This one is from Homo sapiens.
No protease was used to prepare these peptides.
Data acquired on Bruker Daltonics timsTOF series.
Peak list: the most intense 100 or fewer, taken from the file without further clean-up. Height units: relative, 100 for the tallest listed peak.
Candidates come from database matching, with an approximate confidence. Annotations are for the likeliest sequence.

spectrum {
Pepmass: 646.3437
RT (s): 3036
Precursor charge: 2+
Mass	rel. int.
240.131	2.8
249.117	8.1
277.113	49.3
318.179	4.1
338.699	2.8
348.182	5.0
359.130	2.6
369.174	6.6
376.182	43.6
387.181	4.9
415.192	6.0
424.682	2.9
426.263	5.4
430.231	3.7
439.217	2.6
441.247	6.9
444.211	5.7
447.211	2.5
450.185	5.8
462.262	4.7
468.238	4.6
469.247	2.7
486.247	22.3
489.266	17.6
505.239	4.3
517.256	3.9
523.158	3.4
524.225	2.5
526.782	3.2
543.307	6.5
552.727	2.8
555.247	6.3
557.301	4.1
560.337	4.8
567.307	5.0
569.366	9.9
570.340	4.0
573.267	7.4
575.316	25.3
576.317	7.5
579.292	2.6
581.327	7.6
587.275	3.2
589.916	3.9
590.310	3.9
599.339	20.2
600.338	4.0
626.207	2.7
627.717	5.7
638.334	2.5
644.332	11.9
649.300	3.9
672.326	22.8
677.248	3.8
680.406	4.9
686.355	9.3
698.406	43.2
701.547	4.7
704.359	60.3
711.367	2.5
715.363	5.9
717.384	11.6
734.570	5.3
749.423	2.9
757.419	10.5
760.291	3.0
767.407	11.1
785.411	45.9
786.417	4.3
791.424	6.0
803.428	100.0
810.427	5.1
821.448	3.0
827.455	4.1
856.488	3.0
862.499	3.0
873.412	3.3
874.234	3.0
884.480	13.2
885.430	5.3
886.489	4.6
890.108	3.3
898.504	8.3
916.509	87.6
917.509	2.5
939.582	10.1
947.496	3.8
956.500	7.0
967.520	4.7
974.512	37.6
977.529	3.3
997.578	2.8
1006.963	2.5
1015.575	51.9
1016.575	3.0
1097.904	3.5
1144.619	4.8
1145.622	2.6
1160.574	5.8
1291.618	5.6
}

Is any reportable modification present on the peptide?
No modifications to list.

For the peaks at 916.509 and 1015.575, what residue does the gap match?
A residue mass of 99.068, that of valine (V), matches the observed gap of 99.066.

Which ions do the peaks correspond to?
803.428 y6, 916.509 y7, 704.359 y5, 1015.575 y8, 277.113 b2, 785.411 y6-H2O, 376.182 b3, 974.512 b8, 575.316 y4, 486.247 VEKE internal, 489.266 b4, 717.384 b6, 686.355 y5-H2O, 898.504 y7-H2O, 249.117 a2, 576.317 y4 isotope, 573.267 EKEW internal, 956.500 b8-H2O, 369.174 EKE-H2O internal, 1160.574 b9, 348.182 a3, 387.181 EKE internal, 1144.619 y9, 786.417 y6-H2O isotope, 827.455 b7-H2O, 557.301 y4-H2O, 318.179 y2, 1016.575 y8 isotope, 997.578 y8-H2O, 1145.622 y9 isotope, 447.211 y3, 917.509 y7 isotope

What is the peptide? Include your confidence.
FEVLVEKEWL
Estimated probability: 99%

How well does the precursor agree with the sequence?
The theoretical value, m/z 646.3503, yields a relative error of -10.2 ppm.

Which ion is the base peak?
m/z 803.428 is y6: the last 6 residues (VEKEWL), charge 1+.

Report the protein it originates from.
Phosphatidylinositol-3,5-bisphosphate 3-phosphatase MTMR2 (MTMR2, Q13614), residues 445 to 454.

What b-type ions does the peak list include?
b2, b3, b4, b6, b8 and b9.